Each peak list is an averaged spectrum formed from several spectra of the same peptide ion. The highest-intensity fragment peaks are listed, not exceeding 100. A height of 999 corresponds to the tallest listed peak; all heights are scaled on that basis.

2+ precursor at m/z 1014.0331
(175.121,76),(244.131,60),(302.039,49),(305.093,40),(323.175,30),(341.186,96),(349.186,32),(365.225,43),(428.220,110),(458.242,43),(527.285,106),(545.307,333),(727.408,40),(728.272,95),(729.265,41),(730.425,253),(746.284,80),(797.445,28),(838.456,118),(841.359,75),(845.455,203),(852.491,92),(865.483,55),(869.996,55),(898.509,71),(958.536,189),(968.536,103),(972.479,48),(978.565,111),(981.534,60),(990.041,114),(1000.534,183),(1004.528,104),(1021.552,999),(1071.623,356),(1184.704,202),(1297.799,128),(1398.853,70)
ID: GM[Carbamyl]GPENTLILIDGKPVSSR
Estimated confidence: 99%
Formula: C86H147N25O29S; Monoisotopic mass: 2026.0517 Da; Matched intensity: 40%
Matched peaks:
175.121 y1
349.186 y3
545.307 y5
730.425 y7
845.455 y8
869.996 y16^2
898.509 y17^2
958.536 y9
1071.623 y10
1184.704 y11
1297.799 y12
1398.853 y13

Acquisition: Derived from Escherichia coli. Ion dissociation was performed by HCD.